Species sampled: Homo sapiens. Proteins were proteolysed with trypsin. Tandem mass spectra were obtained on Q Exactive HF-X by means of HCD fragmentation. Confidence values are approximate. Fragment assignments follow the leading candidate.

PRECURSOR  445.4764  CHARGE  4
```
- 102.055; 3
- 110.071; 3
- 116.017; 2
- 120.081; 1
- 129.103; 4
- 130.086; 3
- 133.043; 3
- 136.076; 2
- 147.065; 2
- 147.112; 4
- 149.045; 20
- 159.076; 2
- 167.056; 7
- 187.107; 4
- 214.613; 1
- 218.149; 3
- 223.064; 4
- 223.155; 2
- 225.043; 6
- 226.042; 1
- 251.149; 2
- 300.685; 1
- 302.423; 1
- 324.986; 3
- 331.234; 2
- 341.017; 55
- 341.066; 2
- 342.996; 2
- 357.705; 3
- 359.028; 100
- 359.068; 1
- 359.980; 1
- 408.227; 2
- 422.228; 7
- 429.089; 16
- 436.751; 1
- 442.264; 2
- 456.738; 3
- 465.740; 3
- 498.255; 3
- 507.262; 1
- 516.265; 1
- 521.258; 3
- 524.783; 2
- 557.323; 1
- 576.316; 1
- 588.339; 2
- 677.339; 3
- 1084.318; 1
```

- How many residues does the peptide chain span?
  Length: 15 residues.

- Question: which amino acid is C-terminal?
  K, that is, lysine.

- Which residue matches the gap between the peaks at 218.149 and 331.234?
  Between the peaks lies a gap of 113.085, matching leucine or isoleucine (L/I), for which the residue mass is 113.084.

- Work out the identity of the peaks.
  imm(E) at 102.055 | imm(H) at 110.071 | y1-H2O at 129.103 | y1-NH3 at 130.086 | imm(C(cam)) at 133.043 | y1 at 147.112 | y2 at 218.149 | a2 at 223.155 | b2 at 251.149 | b5²⁺ at 300.685 | y3 at 331.234 | b6²⁺ at 357.705 | b7²⁺ at 422.228 | y4-NH3 at 442.264 | b8-H2O²⁺ at 456.738 | b8²⁺ at 465.740 | b9-H2O²⁺ at 507.262 | b9²⁺ at 516.265 | b13³⁺ at 521.258 | y5 at 588.339

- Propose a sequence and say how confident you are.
  HLVIHNESTC[+57.0215]EQLAK (prob. 99%)

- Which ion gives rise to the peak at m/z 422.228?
  m/z 422.228 is b7²⁺: the first 7 residues (HLVIHNE), charge 2+.

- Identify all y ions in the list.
  y1, y2, y3 and y5.